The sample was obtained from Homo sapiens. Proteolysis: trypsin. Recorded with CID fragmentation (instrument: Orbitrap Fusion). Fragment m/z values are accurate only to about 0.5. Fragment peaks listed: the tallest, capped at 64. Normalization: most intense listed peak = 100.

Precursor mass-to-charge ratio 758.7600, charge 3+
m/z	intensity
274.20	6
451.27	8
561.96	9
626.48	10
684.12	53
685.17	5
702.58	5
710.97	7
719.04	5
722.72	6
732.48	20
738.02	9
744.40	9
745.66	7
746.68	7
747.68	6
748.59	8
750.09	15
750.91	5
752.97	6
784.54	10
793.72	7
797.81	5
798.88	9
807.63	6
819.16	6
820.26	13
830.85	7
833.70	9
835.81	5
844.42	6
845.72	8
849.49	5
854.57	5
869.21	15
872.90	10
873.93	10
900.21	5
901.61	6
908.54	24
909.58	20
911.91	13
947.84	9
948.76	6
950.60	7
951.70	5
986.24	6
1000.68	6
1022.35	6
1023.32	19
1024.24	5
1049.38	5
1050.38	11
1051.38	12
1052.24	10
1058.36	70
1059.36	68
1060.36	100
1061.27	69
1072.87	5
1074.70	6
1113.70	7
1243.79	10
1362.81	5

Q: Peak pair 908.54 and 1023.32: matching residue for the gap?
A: Between the peaks lies a gap of 114.78, matching aspartate (D), for which the residue mass is 115.03.

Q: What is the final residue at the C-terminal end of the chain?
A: Arginine, R.

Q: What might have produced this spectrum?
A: [TMTpro]-GNTLK[TMTpro]EDWIAYISR
Match confidence: confident

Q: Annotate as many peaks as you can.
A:
561.96  b5^2+
626.48  b6^2+
684.12  b7^2+
752.97  precursor-H2O^3+
833.70  b9^2+
849.49  y11^2+
869.21  b10^2+
900.21  y12^2+
908.54  y7
950.60  b11^2+
1023.32  y8
1024.24  y8 isotope
1050.38  b13^2+

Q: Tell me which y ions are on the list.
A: y7, y8, y11 and y12.